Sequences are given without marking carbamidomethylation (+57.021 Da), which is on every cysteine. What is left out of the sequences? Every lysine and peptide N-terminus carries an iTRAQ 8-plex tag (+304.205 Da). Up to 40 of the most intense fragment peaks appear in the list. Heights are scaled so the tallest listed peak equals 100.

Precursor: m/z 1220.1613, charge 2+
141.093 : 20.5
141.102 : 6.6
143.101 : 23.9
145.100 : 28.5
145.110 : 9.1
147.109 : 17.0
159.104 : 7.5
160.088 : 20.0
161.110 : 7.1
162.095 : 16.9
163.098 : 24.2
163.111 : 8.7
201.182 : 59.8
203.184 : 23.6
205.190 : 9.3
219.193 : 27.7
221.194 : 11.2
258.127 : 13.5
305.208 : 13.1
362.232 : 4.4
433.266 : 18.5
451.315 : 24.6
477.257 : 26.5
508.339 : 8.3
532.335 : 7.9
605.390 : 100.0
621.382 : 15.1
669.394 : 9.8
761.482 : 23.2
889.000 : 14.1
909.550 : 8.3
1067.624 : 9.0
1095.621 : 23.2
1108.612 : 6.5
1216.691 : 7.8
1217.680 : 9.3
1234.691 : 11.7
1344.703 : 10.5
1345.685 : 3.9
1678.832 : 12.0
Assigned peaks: {"451.315": "y1", "508.339": "y2", "605.390": "y3", "761.482": "y5", "1344.703": "y12", "362.232": "b1", "477.257": "b2", "909.550": "b3", "1095.621": "b5", "1678.832": "b12", "1067.624": "a5", "305.208": "whole tag"}
Potential peptides:
- GDKGEP[Oxidation]GGP[Oxidation]GADGVPGK	leaning
Measured neutral mass: 2438.308 Da

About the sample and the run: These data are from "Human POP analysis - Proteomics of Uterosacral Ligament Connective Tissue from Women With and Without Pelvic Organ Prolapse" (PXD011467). Sample source (organism): Homo sapiens. Conditions of this sample: material: uterosacral ligament connective tissue. The digest was prepared with trypsin. The peptides were measured on Q Exactive.